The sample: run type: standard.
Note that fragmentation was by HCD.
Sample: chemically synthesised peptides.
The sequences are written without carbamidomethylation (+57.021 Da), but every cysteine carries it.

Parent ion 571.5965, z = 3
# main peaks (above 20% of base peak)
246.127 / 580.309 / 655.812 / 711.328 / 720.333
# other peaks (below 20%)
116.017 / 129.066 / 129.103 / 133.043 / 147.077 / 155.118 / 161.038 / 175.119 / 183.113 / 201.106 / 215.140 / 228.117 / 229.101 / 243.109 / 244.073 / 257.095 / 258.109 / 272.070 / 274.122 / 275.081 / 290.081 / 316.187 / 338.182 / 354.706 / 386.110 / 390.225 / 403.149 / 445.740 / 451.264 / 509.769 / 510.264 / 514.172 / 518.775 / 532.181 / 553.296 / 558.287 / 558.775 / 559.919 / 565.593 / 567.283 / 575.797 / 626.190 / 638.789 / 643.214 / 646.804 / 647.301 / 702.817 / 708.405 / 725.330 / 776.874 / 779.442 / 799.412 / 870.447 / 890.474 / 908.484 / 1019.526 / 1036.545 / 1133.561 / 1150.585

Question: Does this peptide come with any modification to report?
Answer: No.

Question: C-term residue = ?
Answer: It is arginine (R).

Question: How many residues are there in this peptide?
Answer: 13 residues in total.

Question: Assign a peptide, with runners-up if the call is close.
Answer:
- CIECNQEAKELYR - 0.99

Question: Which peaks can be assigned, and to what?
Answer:
133.043  a1
175.119  y1
243.109  internal-NQ
246.127  a2
258.109  internal-QE
272.070  internal-EC-H2O
274.122  b2
275.081  internal-CN
290.081  internal-EC
338.182  y2
354.706  y5 2+
390.225  y6 2+
445.740  y7-H2O 2+
451.264  y3
509.769  y8-H2O 2+
510.264  y8-NH3 2+
518.775  y8 2+
532.181  internal-ECNQ
565.593  prec-H2O 3+
567.283  y9-NH3 2+
575.797  y9 2+
580.309  y4
646.804  y10-H2O 2+
647.301  y10-NH3 2+
655.812  y10 2+
708.405  y5
711.328  y11-H2O 2+
720.333  y11 2+
776.874  y12 2+
779.442  y6
890.474  y7-H2O
908.484  y7
1036.545  y8
1133.561  y9-NH3
1150.585  y9

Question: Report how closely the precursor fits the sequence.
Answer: Theoretical m/z 571.5959; mass error +1.1 ppm.

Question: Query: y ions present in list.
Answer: y1, y2, y3, y4, y5, y6, y7, y8, y9, y10, y11 and y12.

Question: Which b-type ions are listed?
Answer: b2.